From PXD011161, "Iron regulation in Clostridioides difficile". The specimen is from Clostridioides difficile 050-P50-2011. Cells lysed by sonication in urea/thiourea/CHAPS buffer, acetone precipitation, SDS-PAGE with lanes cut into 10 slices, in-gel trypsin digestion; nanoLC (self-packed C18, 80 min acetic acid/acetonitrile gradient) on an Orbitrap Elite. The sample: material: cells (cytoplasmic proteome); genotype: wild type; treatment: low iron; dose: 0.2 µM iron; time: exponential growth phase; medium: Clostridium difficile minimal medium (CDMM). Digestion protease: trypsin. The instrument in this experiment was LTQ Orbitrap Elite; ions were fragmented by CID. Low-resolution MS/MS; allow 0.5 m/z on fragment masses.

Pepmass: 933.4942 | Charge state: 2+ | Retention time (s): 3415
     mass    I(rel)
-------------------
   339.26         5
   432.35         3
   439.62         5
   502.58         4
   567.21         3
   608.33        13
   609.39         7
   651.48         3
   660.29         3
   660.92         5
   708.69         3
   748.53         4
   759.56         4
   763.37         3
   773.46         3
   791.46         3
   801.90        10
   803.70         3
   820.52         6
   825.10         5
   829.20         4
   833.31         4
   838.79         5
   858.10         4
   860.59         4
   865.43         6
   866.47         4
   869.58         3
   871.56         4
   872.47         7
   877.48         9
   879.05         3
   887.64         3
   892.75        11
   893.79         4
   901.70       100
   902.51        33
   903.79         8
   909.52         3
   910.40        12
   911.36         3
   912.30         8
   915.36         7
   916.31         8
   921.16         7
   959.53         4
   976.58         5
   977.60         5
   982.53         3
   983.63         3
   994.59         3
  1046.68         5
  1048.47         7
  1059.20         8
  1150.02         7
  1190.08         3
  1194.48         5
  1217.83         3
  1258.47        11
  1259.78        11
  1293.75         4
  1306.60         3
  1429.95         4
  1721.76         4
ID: SITSLM[+15.9949]QIRPDYANLK
Confidence: probable
Modified residues: oxidation on M6 | Molecular formula: C81H136N22O26S | Explained intensity: 13% | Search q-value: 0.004
Fragment matches: y5+ at 608.33 | y7+ at 820.52 | y8+ at 976.58 | y10+ at 1217.83 | b9+ at 1046.68 | b11+ at 1258.47 | y8-NH3+ at 959.53 | b7-H2O+ at 759.56 | b8-H2O+ at 872.47